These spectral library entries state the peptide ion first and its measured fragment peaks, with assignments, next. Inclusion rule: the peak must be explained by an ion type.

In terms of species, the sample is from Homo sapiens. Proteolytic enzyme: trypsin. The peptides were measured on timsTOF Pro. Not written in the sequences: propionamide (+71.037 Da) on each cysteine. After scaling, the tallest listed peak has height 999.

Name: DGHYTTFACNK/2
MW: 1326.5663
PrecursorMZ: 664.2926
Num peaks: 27
310.118 478 b3
418.174 114 y3-NH3
435.208 114 y3
445.186 110 a4
455.169 50 b4-H2O
473.181 293 b4
506.239 206 y4
556.215 134 b5-H2O
569.256 122 y9-H2O^2+
574.223 294 b5
578.269 191 y9^2+
606.784 116 y10^2+
636.283 53 y5-NH3
647.275 116 a6
653.306 281 y5
655.290 429 p-H2O^2+
657.263 101 b6-H2O
675.274 141 b6
754.356 265 y6
794.346 208 a7
804.339 155 b7-H2O
822.337 169 b7
855.406 711 y7
865.385 112 a8
893.377 331 b8
1018.466 999 y8
1067.430 148 b9
Reliability: very strong, 99%